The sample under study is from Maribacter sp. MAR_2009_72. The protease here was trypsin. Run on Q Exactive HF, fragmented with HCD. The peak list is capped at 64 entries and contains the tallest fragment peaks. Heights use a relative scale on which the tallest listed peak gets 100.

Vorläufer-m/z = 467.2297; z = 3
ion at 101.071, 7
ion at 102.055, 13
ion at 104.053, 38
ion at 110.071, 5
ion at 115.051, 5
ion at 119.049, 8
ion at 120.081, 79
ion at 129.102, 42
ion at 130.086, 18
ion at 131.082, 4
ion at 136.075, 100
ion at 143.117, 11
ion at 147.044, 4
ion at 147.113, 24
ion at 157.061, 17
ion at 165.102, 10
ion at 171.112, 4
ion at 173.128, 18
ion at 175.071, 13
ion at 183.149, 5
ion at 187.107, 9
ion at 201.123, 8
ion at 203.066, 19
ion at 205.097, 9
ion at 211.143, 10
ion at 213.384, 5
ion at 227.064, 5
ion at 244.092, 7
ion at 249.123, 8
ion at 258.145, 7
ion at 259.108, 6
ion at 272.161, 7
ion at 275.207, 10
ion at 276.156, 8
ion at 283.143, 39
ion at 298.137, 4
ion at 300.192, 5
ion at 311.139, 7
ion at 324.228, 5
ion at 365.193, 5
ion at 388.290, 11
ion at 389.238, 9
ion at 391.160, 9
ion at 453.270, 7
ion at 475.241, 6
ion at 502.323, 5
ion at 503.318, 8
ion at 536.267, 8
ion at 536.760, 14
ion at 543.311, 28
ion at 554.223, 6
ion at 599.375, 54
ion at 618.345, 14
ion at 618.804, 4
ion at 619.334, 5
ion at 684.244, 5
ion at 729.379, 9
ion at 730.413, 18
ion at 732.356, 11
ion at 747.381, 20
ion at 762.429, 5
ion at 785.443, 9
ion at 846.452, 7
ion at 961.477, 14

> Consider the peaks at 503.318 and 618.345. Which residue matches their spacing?
Difference 115.027, in line with aspartate (D) (residue mass 115.027).

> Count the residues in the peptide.
Peptide length = 11 residues.

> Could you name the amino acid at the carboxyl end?
Residue: lysine (K).

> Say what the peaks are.
Imm-Q: 101.071
Imm-E: 102.055
Imm-F: 120.081
y1-H2O+: 129.102
y1-NH3+: 130.086
Imm-Y: 136.075
y1+: 147.113
int(QD): 244.092
y2+: 275.207
a2+: 283.143
b2+: 311.139
y6-H2O++: 365.193
y3+: 388.290
int(FQD): 391.160
y4+: 503.318
y9-H2O++: 536.267
y9-NH3++: 536.760
b4+: 554.223
y5+: 618.345
y10++: 618.804
y6-H2O+: 729.379
y6+: 747.381
y7+: 846.452
y8+: 961.477

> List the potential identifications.
YFQDVEDDIKK
Estimated probability: 99%

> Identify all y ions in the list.
y1, y2, y3, y4, y5, y6, y7, y8 and y10.

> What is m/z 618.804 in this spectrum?
m/z 618.804 represents y10++, namely the last 10 residues (FQDVEDDIKK), charge 2+.

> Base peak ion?
The ion Imm-Y gives the peak at m/z 136.075; it corresponds to the immonium ion of tyrosine.